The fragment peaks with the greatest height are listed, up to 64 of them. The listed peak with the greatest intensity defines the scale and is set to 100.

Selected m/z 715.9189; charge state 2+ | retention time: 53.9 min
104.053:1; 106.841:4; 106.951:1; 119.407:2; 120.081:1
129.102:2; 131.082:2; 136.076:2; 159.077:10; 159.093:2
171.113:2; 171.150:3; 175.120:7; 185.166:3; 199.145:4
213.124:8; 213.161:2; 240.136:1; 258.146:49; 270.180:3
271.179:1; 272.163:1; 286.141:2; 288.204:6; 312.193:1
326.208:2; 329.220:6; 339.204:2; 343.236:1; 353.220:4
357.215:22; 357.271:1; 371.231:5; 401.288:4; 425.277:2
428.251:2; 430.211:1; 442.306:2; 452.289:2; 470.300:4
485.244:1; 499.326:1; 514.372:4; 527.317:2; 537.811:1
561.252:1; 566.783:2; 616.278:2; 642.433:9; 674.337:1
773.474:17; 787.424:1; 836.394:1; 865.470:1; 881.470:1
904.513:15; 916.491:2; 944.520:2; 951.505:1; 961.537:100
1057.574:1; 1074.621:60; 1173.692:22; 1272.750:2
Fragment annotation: y1 +R = 175.120, y2 +L = 288.204, y3 +L = 401.288, y4 +L = 514.372, y5 +Q = 642.433, y6 +M = 773.474, y7 +M = 904.513, y8 +G = 961.537, y9 +L = 1074.621, y9²⁺ = 537.811, y10 +V = 1173.692, y11 +V = 1272.750, b2 +SA = 159.077, b3 +V = 258.146, b4 +V = 357.215, b5 +L = 470.300, b6 +G = 527.317, y2-NH3 = 271.179, y8-NH3 = 944.520, b3-H2O = 240.136, b4-H2O = 339.204, b5-H2O = 452.289, a2 = 131.082, a4 = 329.220, a5 = 442.306, a6 = 499.326, internal AV = 171.113, internal VV-CO = 171.150, internal VL-CO = 185.166, internal VV = 199.145, internal VL = 213.161, internal AVV = 270.180, imm(M) = 104.053
Assignment: SAVVLGMMQLLLR
Certainty: 0.99
Other possibilities: none
Modified residues: none
Elemental formula: C63H115N17O16S2
Precursor error: +5.8 ppm
Intensity explained: 86%
Backbone bonds with an ion: 11 of 12
Protein: Phosphate acetyltransferase (pta, Q726S7)
Protein positions: 17-29
Precursor neutral mass: 1429.823 Da

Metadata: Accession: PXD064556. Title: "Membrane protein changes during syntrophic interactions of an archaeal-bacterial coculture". The study covers Nitratidesulfovibrio vulgaris str. Hildenborough and Methanococcus maripaludis S2. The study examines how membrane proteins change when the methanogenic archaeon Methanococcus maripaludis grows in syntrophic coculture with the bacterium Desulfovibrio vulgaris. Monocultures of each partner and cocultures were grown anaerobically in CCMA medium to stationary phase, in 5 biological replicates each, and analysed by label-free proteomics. Conditions of this sample: material: whole cells; medium: CCMA medium, anaerobic, 37 °C; time: stationary phase. The proteins had been digested by trypsin. MS instrument: Orbitrap Exploris 480 | fragmentation: HCD.